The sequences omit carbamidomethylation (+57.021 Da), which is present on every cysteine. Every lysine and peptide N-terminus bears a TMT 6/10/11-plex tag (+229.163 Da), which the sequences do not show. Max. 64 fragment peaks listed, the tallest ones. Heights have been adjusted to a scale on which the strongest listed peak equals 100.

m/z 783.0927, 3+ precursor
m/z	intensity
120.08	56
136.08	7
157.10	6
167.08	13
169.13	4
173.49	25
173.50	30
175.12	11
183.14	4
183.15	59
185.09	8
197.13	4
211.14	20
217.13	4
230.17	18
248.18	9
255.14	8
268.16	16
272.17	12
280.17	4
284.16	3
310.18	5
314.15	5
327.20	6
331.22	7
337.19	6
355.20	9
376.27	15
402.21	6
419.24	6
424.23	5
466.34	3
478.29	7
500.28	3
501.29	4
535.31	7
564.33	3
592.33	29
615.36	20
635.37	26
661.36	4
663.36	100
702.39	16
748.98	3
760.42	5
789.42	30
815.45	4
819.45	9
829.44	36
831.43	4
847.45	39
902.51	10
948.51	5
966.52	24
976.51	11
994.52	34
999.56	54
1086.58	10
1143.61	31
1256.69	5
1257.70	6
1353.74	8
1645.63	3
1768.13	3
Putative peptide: TFGGAPSFPLGSPLSSPVFPR
Conf.: almost certain
Chemical formula: C108[13C]4H168N25[15N]O29; Mass error: -0.5 ppm; Intensity explained: 83%; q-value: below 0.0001; Measured neutral mass: 2346.256 Da
Assignments: 175.12 [y1]; 272.17 [y2]; 419.24 [y3]; 615.36 [y5]; 702.39 [y6]; 789.42 [y7]; 902.51 [y8]; 999.56 [y9]; 500.28 [y9++]; 1086.58 [y10]; 1143.61 [y11]; 1256.69 [y12]; 1353.74 [y13]; 331.22 [b1]; 478.29 [b2]; 535.31 [b3]; 592.33 [b4]; 663.36 [b5]; 760.42 [b6]; 847.45 [b7]; 994.52 [b8]; 255.14 [y2-NH3]; 402.21 [y3-NH3]; 501.29 [y4-NH3]; 829.44 [b7-H2O]; 976.51 [b8-H2O]; 564.33 [a4]; 635.37 [a5]; 819.45 [a7]; 966.52 [a8]; 157.10 [int PS-CO]; 167.08 [int PS-H2O]; 169.13 [int PV-CO]; 183.15 [int PL-CO]; 185.09 [int PS]; 197.13 [int PV]; 211.14 [int PL]; 268.16 [int PLG]; 284.16 [int SPV]; 355.20 [int PLGS]; 120.08 [Imm-F]; 230.17 [intact tag]; 1257.70 [y12 13C]

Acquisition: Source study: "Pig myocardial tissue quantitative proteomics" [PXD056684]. Sample source (organism): Sus scrofa domesticus. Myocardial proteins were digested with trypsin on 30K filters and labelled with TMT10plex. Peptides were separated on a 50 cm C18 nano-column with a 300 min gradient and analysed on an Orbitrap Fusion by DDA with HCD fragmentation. Sample details: strain: Large White; material: myocardial tissue. Proteolysis: trypsin. The peptide ions were fragmented by HCD; the mass spectrometer was Orbitrap Fusion.